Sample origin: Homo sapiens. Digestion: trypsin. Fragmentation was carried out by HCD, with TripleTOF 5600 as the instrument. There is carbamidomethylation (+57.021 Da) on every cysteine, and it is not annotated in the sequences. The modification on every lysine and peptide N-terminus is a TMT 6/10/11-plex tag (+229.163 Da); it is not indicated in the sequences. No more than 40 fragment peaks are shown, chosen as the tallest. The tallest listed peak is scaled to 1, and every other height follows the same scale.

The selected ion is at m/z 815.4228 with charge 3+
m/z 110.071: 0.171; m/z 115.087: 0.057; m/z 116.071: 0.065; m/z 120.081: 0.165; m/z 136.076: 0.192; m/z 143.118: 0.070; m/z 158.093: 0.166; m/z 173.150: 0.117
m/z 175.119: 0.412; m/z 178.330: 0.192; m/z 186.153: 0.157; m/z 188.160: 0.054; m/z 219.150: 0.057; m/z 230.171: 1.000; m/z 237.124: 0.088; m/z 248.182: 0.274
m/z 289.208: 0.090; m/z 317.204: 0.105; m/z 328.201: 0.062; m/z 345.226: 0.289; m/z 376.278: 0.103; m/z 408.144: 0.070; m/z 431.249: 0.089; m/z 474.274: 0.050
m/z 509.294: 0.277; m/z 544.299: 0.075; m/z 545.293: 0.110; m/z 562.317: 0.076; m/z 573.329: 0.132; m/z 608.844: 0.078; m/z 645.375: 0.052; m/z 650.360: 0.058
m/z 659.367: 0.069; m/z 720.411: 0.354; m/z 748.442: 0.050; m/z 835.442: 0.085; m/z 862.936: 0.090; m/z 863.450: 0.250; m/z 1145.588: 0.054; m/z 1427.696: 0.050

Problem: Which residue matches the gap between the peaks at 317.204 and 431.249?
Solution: The step is 114.045; asparagine (N) has residue mass 114.043 and matches it.

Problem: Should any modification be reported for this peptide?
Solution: No, none to report.

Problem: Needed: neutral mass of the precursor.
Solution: 2443.247 Da, the result of (m/z minus 1.00728) times 3.

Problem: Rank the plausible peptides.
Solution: SNNKDQATYEDFVEGLR
Posterior probability: 0.99
Could also be: none in contention

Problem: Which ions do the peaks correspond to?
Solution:
175.119,y(1) +R
345.226,y(3) +GL
474.274,y(4) +E
720.411,y(6) +FV
835.442,y(7) +D
1427.696,y(12)
317.204,b(1) +S
431.249,b(2) +N
545.293,b(3) +N
509.294,b(5)²⁺ +KD
573.329,b(6)²⁺ +Q
608.844,b(7)²⁺ +A
659.367,b(8)²⁺ +T
862.936,b(11)²⁺ +YED
158.093,y(1)-NH3
328.201,y(3)-NH3
650.360,b(8)-H2O²⁺
289.208,a(1)
408.144,internal YED
120.081,imm(F)
136.076,imm(Y)
230.171,cleaved tag